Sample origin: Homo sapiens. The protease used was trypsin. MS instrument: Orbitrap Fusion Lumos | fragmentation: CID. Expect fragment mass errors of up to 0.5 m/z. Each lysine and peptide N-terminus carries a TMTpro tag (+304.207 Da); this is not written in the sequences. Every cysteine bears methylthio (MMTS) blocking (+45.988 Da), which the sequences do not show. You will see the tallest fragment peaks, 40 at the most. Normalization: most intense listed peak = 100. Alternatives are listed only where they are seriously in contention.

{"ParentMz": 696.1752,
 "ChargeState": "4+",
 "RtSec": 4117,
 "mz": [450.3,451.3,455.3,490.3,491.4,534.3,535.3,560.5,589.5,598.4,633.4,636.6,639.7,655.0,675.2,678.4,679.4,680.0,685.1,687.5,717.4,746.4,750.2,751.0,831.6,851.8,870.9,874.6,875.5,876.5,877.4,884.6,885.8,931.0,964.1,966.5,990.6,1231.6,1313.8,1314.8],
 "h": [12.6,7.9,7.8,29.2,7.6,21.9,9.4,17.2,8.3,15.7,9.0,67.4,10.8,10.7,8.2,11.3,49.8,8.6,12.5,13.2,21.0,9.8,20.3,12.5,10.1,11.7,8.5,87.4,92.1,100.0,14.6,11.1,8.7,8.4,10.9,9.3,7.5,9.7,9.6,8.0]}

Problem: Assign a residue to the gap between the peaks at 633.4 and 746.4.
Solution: The peaks are 113.0 apart, matching leucine or isoleucine (L/I) with residue mass 113.1.

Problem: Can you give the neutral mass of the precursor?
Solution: It is 2780.672 Da, since (m/z − 1.00728) × 4 gives that value.

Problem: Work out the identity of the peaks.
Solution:
875.5 → y7
636.6 → b9^3
679.4 → b10^3
534.3 → y4
717.4 → b11^3
598.4 → b8^3
746.4 → y6
1313.8 → y11
535.3 → y4 iso1
966.5 → y14^2
633.4 → y5
931.0 → y13^2
1314.8 → y11 iso1
990.6 → y8

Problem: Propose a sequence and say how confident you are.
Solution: KNANKPLLDEIVPVYR
How sure: strong, 95%

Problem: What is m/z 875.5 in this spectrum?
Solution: m/z 875.5: y7, the last 7 residues (EIVPVYR), charge 1+.